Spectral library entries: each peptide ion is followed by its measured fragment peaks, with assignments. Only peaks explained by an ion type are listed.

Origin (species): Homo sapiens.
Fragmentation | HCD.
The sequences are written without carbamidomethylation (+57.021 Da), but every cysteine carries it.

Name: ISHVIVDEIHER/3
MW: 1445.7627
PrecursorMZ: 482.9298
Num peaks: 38
102.055 23 immonium E
110.072 83 immonium H
173.129 19 a2
175.120 32 y1
185.165 48 int(VI-CO)
197.103 7 int(SH-CO)
201.124 11 b2
209.140 32 int(HV-CO)
213.160 25 int(VI)
221.114 48 y3++
225.098 51 int(SH)
237.135 29 int(HV)
277.656 26 y4++
304.161 36 y2
320.172 21 b3-H2O
324.167 30 int(SHV)
333.172 19 y5-H2O++
338.182 37 b3
342.174 7 y5++
350.217 7 int(HVI)
399.691 12 y6++
416.223 70 y10+++
437.250 33 b4
441.220 100 y3
445.233 40 y11+++
449.226 20 y7++
505.768 22 y8++
550.339 11 b5
554.304 29 y4
623.828 14 y10++
665.332 10 y5-H2O
683.345 25 y5
764.430 10 b7
798.373 59 y6
893.467 14 b8
897.440 50 y7
1010.526 27 y8
1109.590 11 y9
Estimated confidence: 99%

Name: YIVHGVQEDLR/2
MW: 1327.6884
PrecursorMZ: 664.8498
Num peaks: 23
101.071 9 immonium Q
110.071 46 immonium H
136.075 25 immonium Y
175.119 18 y1
195.088 8 int(HG)
209.139 9 int(VH-CO)
237.134 15 int(VH)
249.159 46 a2
277.154 44 b2
288.202 100 y2
294.155 7 int(VHG)
477.243 72 y8++
485.287 9 a4
513.281 11 b4
526.777 26 y9++
570.302 6 b5
660.331 12 y5
669.370 5 b6
759.398 11 y6
816.418 87 y7
953.478 51 y8
1041.497 19 b9
1052.548 26 y9
Estimated confidence: 99%

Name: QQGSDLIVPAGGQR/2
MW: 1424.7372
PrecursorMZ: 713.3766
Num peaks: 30
101.071 8 a1
129.066 6 int(AG)
175.119 8 y1
226.119 3 int(PAG)
239.113 9 b2-H2O
240.098 22 b2-NH3
243.109 7 int(GGQ)
257.124 9 b2
297.119 9 b3-NH3
314.147 3 b3
325.186 7 int(VPAG)
373.173 3 int(GSDL)
384.152 3 b4-NH3
417.220 3 y4
488.258 3 y5
498.193 12 b5-H2O
499.178 35 b5-NH3
568.283 8 y6-NH3
585.310 100 y6
611.278 4 b6-H2O
612.262 19 b6-NH3
684.379 53 y7
704.371 60 precursor-H2O++
724.357 5 b7-H2O
725.342 6 b7-NH3
797.462 32 y8
910.547 19 y9
1025.576 11 y10
1112.607 5 y11
1169.625 30 y12
Estimated confidence: 99%

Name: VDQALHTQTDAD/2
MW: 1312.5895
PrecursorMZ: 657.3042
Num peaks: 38
101.071 30 immonium Q
110.072 15 immonium H
134.045 48 y1
187.072 55 y2-H2O
187.108 37 a2
205.082 100 y2
215.103 62 b2
217.082 33 int(TD)
230.115 14 int(TQ)
244.093 21 int(DQ)
288.119 18 int(TDA)
315.131 13 int(DQA)
320.109 13 y3
343.161 39 b3
403.146 13 y4-H2O
414.198 24 b4
421.158 17 y4
541.250 10 y10-H2O++
546.257 22 b10-H2O++
555.264 40 b10++
664.340 33 b6
765.389 19 b7
787.314 23 y7
875.439 20 b8-H2O
882.393 10 y8-H2O
893.446 33 b8
900.401 12 y8
953.436 13 y9-H2O
971.440 27 y9
976.488 12 b9-H2O
994.487 23 b9
1081.491 22 y10-H2O
1082.487 25 y10-H2O isotope
1091.512 11 b10-H2O
1099.494 11 y10
1109.525 55 b10
1180.550 10 b11
1214.522 20 y11
Estimated confidence: 99%

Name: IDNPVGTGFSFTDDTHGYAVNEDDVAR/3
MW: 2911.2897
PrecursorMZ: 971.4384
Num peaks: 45
169.133 17 int(PV-CO)
175.118 4 y1
197.127 11 int(PV)
201.122 4 a2
229.117 23 b2
230.076 7 int(DN)
254.148 3 int(PVG)
311.170 12 int(NPV)
343.160 32 b3
345.223 22 y3
423.184 6 b4-NH3
440.213 18 b4
460.250 18 y4
511.286 9 a5
522.257 12 b5-NH3
539.282 10 b5
575.274 7 y5
673.311 8 y12++
697.346 4 b7
723.831 10 y13++
818.362 18 y7
838.861 6 y15++
857.384 39 y24+++
889.382 14 y16++
895.401 6 y25+++
917.425 17 y8
962.906 12 b18++
965.753 4 precursor-NH3+++
988.469 22 b10
1006.430 34 y18++
1079.972 19 y19++
1099.972 6 y20-NH3++
1108.480 50 y20++
1151.528 10 y10
1159.000 23 y21++
1178.505 21 y22-H2O++
1187.512 100 y22++
1208.556 41 y11
1237.052 18 y23++
1276.559 9 y24-H2O++
1285.587 40 y24++
1345.607 11 y12
1446.673 12 y13
1561.676 6 y14
1777.730 4 y16
Estimated confidence: 99%